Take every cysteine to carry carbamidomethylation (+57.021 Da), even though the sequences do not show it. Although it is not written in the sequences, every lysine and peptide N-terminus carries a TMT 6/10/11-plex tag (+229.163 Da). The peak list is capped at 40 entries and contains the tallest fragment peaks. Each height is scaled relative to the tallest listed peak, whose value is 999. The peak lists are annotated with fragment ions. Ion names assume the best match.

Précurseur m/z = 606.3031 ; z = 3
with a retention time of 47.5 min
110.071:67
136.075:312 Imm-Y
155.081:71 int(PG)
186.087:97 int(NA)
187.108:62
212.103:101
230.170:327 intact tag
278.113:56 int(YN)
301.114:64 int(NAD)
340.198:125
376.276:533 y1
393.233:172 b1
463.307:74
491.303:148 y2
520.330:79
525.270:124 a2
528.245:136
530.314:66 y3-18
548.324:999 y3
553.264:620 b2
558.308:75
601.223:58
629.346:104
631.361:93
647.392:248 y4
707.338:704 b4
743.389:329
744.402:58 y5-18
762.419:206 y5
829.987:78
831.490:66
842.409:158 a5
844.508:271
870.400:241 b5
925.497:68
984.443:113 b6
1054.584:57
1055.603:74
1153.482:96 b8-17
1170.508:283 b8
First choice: YCPGYNADVGDK
How sure: 99%
Alternatives: none
Theoretical neutral mass: 1815.8867 Da
Cleavages seen: 10 of 11
Protein match: NADH dehydrogenase [ubiquinone] 1 alpha subcomplex subunit 10, mitochondrial (NDUFA10, A0ABI7X5N5)
Protein positions: 439-450
Species: Felis catus

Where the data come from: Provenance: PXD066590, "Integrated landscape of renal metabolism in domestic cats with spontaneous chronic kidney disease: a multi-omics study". This one is from Felis catus. The sample was digested using trypsin. The data come from Orbitrap Fusion Lumos.